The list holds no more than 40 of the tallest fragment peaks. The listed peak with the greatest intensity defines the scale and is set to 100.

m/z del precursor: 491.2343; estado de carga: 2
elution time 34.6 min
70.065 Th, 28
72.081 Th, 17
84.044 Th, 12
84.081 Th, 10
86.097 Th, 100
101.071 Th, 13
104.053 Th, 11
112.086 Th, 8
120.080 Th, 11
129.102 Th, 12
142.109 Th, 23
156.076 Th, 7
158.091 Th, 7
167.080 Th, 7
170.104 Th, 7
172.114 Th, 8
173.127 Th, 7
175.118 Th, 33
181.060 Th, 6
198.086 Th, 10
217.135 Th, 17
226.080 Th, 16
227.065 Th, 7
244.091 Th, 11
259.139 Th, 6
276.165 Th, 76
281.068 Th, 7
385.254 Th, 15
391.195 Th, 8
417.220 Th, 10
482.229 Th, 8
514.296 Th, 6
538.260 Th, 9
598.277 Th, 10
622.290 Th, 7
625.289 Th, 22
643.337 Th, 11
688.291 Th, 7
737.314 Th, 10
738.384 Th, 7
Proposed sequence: QDLSFDTR
ID confidence: 99%
PTMs: none
Intensity explained: 58%
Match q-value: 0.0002
Protein: Glycogen operon protein GlgX-like protein (glgX, A0A0K2GH55)
Position in protein: 127-134
Measured neutral mass: 980.454 Da
Annotation: 86.097: Imm-L/I; 276.165: y2; 175.118: y1; 625.289: y5; 226.080: b2-H2O; 101.071: a1; 84.044: Imm-Q-NH3; 244.091: b2; 120.080: Imm-F; 538.260: y4; 112.086: Imm-R-NH3; 391.195: y3; 482.229: parent-H2O++; 688.291: b6-H2O; 158.091: y1-NH3; 227.065: b2-NH3; 259.139: y2-NH3

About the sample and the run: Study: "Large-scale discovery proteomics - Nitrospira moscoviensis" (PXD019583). Sample from Nitrospira moscoviensis. Proteolysis: trypsin. Which instrument? Q Exactive.